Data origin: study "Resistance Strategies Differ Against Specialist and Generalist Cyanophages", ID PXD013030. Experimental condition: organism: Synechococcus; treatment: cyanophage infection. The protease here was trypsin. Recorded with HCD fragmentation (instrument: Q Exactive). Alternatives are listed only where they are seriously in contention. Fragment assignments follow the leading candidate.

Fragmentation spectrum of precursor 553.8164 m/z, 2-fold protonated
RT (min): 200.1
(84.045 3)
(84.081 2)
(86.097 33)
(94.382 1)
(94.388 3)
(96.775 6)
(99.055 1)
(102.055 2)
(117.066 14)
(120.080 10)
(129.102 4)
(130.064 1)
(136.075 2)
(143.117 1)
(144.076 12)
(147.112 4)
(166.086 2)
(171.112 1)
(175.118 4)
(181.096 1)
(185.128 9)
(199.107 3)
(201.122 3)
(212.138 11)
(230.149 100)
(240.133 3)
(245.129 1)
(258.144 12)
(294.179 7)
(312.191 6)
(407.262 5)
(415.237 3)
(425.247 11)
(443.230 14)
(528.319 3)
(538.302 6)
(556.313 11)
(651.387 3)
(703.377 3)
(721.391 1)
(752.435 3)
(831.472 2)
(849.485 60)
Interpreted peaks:
  230.149 a2
  849.485 y7
  86.097 immonium L/I
  117.066 a1
  443.230 int. PTLM
  258.144 b2
  556.313 int. PTLMI
  425.247 y7++
  120.080 immonium F
  294.179 y2
  538.302 y4
  312.191 int. IPT
  407.262 y3
  129.102 y1-H2O
  147.112 y1
  752.435 y6
  199.107 int. PT
  703.377 int. PTLMIF
  651.387 y5
  240.133 b2-H2O
  831.472 y7-H2O
  84.081 immonium K-NH3
  181.096 int. PT-H2O
  171.112 int. PT-CO
  245.129 int. LM
Hits:
#1 (cam)-SIPTLMIFK | 0.35
#2 (cam)-SIPTLMLFK | 0.35
Precursor neutral mass: 1105.618 Da